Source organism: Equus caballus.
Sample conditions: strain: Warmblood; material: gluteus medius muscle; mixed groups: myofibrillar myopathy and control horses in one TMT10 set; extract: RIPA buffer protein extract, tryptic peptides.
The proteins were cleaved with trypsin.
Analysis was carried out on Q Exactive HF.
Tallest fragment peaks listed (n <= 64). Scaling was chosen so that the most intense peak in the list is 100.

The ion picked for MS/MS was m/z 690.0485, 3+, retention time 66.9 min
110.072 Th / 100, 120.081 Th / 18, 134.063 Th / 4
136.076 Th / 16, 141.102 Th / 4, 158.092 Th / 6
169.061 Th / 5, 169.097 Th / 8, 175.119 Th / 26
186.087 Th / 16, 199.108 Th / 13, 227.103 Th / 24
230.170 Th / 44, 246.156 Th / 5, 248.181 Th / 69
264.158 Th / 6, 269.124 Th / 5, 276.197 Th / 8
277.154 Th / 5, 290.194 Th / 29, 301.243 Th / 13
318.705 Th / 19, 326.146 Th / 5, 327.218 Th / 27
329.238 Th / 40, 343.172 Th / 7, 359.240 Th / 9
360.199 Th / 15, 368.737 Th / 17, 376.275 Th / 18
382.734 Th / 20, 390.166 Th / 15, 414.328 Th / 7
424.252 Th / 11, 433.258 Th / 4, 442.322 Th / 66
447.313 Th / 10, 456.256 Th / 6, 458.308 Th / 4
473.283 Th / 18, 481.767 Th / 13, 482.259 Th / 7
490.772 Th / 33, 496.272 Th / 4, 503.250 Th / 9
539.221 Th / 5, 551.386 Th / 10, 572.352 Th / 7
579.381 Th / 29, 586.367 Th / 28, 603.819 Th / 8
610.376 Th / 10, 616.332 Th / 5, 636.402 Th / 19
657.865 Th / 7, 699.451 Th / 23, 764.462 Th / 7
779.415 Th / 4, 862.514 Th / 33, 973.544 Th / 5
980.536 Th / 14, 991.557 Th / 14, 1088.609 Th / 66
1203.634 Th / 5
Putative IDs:
  [+229.1629]-VIHGQTDPEYLLLGQR (confidence 99%)
Mods: a TMT 6/10/11-plex tag on the N-terminus; Matched intensity: 76%; Backbone bonds with an ion: 14 of 15; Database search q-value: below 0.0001; Source protein: Spectrin beta chain (SPTB, A0A3Q2HTV6); Protein's organism: Equus caballus; Measured neutral mass: 2067.124 Da; Order taken from the database: G14-Q15
Peak labels: 110.072 immonium H | 1088.609 y9 | 442.322 b2 | 230.170 cleaved tag | 329.238 b1 | 862.514 y7 | 490.772 b7²⁺ | 290.194 b3²⁺ | 579.381 b3 | 586.367 y5 | 175.119 y1 | 227.103 internal PE | 699.451 y6 | 382.734 b5²⁺ | 636.402 b4 | 318.705 b4²⁺ | 473.283 y4 | 186.087 internal GQ | 136.076 immonium Y | 360.199 y3 | 390.166 internal PEY | 980.536 b7 | 991.557 y8 | 301.243 a1 | 199.108 internal PE-CO | 481.767 b7-H2O²⁺ | 424.252 b6-H2O²⁺ | 551.386 a3 | 503.250 internal PEYL | 603.819 b9²⁺ | 482.259 b7-NH3²⁺ | 414.328 a2 | 764.462 b5 | 343.172 y3-NH3 | 456.256 y4-NH3 | 158.092 y1-NH3 | 1203.634 y10 | 973.544 y8-H2O | 616.332 internal PEYLL | 277.154 internal YL | 433.258 b6²⁺